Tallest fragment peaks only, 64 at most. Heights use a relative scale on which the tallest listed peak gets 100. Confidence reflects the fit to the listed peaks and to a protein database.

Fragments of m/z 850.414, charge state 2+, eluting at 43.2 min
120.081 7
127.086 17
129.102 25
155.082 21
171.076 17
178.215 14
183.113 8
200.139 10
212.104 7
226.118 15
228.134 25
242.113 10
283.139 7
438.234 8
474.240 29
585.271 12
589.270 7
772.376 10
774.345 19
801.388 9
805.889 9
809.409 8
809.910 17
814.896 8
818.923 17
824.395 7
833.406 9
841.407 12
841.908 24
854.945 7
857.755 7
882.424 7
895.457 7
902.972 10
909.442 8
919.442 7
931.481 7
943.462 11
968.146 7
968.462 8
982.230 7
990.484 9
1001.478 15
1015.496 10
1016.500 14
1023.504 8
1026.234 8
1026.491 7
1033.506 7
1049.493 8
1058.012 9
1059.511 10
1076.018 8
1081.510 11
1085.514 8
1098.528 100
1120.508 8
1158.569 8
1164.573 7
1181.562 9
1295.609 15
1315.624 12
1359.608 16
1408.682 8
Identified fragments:
y4	474.240
y5 +D	589.270
y7 +NA	774.345
y9 +NL	1001.478
y10 +P	1098.528
y12 +NM[+15.9949]	1359.608
b2 +QV	228.134
y10-NH3	1081.510
y11-CH4SO	1181.562
y12-CH4SO	1295.609
b4-NH3	438.234
b5-NH3	585.271
b8-NH3	909.442
a2	200.139
precursor-H2O 2+	841.407
precursor-H2O 2+ M+1	841.908
Call: QVLNM[+15.9949]PNLNADQRNG [high, 99%]
Mods: oxidation on M5
Bonds covered: 7 of 14
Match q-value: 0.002
Source protein: Immunoglobulin G-binding protein A (spa, P38507)
Protein positions: 49-63
Species: Staphylococcus aureus
Precursor neutral mass: 1698.813 Da

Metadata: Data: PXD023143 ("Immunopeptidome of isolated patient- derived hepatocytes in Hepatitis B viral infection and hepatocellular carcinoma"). The sample originates from Homo sapiens. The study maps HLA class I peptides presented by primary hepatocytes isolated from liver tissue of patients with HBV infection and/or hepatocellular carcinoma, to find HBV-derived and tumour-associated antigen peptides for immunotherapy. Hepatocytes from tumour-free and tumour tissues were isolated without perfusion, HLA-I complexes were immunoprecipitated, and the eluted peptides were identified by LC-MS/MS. Experimental condition: extract: HLA-I bound peptides (immunoprecipitation). Measurement was carried out with no protease digestion. MS/MS on Orbitrap Fusion Lumos, fragmentation by HCD.